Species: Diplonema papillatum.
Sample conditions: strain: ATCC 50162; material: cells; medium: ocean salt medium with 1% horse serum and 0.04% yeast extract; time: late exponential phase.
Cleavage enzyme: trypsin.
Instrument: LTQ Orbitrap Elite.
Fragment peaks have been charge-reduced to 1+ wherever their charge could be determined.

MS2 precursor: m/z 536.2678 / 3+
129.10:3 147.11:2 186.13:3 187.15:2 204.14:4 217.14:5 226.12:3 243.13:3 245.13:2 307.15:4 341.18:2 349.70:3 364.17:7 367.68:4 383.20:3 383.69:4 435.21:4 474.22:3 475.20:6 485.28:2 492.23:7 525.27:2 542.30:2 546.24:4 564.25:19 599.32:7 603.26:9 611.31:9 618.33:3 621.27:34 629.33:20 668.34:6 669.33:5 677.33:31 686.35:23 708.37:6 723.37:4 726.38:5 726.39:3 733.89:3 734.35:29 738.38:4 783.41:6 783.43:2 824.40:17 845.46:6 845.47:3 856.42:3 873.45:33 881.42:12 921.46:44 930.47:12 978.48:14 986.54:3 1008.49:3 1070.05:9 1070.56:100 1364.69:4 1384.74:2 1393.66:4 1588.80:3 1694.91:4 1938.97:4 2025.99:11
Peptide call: GKLENSPFIEQC(cam)K(cam)
Confidence in the match: about even
Observed mass: 1605.782 Da
Fragment ions: 186.13 b2+; 204.14 y1+; 364.17 y2+; 367.68 y5++; 474.22 y3-H2O+; 475.20 y3-NH3+; 485.28 int(KLEN); 492.23 y3+; 525.27 b5-NH3+; 542.30 b5+; 603.26 y4-H2O+; 611.31 b6-H2O+; 621.27 y4+; 629.33 b6+; 708.37 b7-H2O+; 726.38 b7+; 734.35 y5+; 845.46 a8+; 856.42 b8-NH3+; 873.45 b8+; 881.42 y6+; 978.48 y7+; 986.54 b9+